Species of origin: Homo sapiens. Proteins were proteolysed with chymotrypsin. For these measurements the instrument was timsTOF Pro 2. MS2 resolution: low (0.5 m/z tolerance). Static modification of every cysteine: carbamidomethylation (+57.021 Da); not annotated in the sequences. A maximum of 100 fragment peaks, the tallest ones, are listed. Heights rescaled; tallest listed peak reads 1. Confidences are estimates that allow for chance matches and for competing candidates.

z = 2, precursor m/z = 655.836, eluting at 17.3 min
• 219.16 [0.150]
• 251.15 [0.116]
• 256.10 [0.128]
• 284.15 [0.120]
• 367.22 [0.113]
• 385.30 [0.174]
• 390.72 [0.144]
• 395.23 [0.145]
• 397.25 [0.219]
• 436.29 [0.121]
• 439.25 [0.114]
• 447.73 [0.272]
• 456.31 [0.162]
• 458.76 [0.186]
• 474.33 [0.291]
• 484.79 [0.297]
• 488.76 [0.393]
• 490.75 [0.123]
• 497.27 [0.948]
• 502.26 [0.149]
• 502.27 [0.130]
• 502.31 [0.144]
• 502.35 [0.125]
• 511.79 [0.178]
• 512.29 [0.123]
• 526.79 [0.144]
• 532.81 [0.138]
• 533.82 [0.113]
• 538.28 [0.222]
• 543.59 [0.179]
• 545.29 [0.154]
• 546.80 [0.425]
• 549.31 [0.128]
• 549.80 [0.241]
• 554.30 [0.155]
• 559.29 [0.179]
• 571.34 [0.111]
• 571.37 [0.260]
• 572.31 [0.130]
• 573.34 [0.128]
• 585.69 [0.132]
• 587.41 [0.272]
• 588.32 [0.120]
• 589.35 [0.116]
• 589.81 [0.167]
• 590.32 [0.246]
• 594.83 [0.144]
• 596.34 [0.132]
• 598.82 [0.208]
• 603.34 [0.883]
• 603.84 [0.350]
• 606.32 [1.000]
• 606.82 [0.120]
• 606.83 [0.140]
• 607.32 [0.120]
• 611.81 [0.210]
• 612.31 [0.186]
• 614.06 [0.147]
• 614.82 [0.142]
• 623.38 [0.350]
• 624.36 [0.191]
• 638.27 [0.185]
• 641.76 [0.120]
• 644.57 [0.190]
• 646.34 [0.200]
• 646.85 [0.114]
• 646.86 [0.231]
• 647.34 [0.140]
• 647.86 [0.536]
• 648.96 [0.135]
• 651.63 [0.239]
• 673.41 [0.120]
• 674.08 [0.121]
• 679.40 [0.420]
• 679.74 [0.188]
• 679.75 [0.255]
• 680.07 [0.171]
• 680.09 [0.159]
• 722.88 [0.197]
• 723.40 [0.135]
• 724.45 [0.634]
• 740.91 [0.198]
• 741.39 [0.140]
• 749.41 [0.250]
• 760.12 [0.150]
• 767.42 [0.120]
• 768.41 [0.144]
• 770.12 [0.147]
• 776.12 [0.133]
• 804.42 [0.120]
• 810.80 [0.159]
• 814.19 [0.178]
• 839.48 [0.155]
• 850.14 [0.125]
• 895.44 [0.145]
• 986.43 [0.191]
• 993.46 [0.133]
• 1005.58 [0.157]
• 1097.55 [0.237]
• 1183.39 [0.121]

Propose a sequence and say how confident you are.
{"VNEEDHLRVIS": "99%"}

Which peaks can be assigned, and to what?
y10^2+	606.32
b8^2+	497.27
b10^2+	603.34
y6	724.45
b9^2+	546.80
y8^2+	484.79
y4	474.33
y5	587.41
y9	1097.55
precursor-H2O^2+	646.86
y4-H2O	456.31
y7	839.48
y2	219.16
b8	993.46
y9^2+	549.31
y5 isotope	588.32